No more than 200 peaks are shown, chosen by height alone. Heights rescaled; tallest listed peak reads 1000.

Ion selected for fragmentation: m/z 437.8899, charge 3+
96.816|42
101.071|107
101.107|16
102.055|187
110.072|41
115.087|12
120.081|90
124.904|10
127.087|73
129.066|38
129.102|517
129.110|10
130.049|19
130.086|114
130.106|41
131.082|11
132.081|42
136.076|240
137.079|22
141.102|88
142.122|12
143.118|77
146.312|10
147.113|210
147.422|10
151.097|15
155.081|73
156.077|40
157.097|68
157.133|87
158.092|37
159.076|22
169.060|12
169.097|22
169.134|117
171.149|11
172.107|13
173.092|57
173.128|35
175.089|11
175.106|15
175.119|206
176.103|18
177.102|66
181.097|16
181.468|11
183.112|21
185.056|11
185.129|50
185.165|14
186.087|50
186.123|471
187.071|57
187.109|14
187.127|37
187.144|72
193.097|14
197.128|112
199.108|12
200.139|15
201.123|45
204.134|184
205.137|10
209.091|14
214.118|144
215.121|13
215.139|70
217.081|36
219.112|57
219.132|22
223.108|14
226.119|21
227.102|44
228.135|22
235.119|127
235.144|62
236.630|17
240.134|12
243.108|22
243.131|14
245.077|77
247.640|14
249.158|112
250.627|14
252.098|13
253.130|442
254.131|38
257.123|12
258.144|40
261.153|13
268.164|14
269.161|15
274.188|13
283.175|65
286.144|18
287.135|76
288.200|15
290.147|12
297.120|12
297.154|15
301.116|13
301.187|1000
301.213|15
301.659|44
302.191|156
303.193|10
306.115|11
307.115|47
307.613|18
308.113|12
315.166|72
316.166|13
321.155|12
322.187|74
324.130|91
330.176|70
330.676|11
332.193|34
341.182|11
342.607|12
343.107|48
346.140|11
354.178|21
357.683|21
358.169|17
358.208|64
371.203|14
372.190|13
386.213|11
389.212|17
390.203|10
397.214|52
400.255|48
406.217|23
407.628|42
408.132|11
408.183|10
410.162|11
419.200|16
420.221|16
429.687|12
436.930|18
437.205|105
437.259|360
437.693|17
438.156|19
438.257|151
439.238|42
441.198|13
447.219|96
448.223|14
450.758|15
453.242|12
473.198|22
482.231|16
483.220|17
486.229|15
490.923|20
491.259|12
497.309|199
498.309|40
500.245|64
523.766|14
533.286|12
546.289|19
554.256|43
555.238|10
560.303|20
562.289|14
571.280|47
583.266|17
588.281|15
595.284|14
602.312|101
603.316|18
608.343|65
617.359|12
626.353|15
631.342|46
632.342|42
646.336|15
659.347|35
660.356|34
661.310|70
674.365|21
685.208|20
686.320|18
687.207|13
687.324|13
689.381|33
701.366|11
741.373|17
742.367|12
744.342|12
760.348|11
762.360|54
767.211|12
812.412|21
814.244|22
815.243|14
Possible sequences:
* [Carbamidomethyl]-GVTGQADEPVPGK: 70%
* anything else: 30%
Observed mass: 1310.648 Da
Identified fragments: imm(Q) = 101.071; imm(K) = 101.107; imm(E) = 102.055; y(1)-H2O = 129.102; y(1)-NH3 = 130.086; y(1) = 147.113; y(3)++ = 151.097; a(2) = 186.123; y(2)-NH3 = 187.109; a(2) isotope = 187.127; y(2) = 204.134; y(2) isotope = 205.137; b(2) = 214.118; b(2) isotope = 215.121; internal-VTG-H2O = 240.134; y(5)++ = 249.158; internal-GQA = 257.123; internal-VTG = 258.144; y(3)-H2O = 283.175; internal-TGQ = 287.135; b(3)-H2O = 297.154; y(3) = 301.187; y(3) isotope = 302.191; y(3) 2nd isotope = 303.193; b(3) = 315.166; b(3) isotope = 316.166; b(4)-H2O = 354.178; b(4) = 372.190; y(4) = 400.255; internal-DEPV = 441.198; b(5)-H2O = 482.231; b(5)-NH3 = 483.220; y(5) = 497.309; y(5) isotope = 498.309; b(5) = 500.245; b(6)-NH3 = 554.256; b(6) = 571.280; y(6)-H2O = 608.343; y(6) = 626.353; y(7) = 741.373; y(8) = 812.412

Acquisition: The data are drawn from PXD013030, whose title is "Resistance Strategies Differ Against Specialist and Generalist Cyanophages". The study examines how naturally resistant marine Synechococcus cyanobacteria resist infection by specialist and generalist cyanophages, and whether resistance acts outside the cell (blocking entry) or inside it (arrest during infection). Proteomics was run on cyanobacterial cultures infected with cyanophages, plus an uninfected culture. Conditions of this sample: organism: Synechococcus; treatment: uninfected. The sample was digested using trypsin. Spectra were acquired by HCD fragmentation; the instrument was Q Exactive.